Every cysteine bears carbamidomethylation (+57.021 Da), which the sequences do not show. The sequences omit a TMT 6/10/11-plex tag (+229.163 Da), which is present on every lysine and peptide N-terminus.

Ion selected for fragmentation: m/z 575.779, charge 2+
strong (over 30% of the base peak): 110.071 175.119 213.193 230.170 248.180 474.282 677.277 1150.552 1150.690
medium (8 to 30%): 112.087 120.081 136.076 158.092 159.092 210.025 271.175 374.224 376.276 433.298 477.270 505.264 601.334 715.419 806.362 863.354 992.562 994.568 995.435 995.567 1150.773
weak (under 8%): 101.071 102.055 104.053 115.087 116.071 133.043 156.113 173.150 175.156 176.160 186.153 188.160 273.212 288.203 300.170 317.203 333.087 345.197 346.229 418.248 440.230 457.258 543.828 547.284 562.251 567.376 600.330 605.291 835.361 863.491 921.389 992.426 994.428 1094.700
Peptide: DGCDWIR (prob. 90%)
Modified residues: only the fixed ones | Elemental formula: C46[13C]4H76N13[15N]O15S | Matched intensity: 47% | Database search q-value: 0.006 | Protein match: RanBP-type and C3HC4-type zinc finger-containing protein 1 (RBCK1, Q9BYM8) | Protein positions: 458-464 | Organism: Homo sapiens | Residues whose order the peaks leave open: G2-C3
Annotated peaks: 112.087 Imm-R-NH3; 133.043 Imm-C(cam); 158.092 y1-NH3; 159.092 Imm-W; 175.119 y1; 230.170 cleaved tag; 271.175 y2-NH3; 288.203 y2; 317.203 a1; 333.087 int GCD; 345.197 b1; 374.224 a2; 457.258 y3-NH3; 474.282 y3; 562.251 b3; 677.277 b4; 806.362 y6; 835.361 a5; 863.354 b5; 1150.552 prec

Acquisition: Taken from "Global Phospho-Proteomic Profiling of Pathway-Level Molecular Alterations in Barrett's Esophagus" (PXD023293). Sample from Homo sapiens. Experimental condition: material: esophageal biopsy; multiplexed: Barrett's esophagus, paired adjacent normal and non-Barrett's control biopsies. Protein digestion was performed with trypsin. Mass spectrometer used: Q Exactive HF-X. Fragment m/z values are singly charged equivalents where a charge could be assigned, and as recorded otherwise.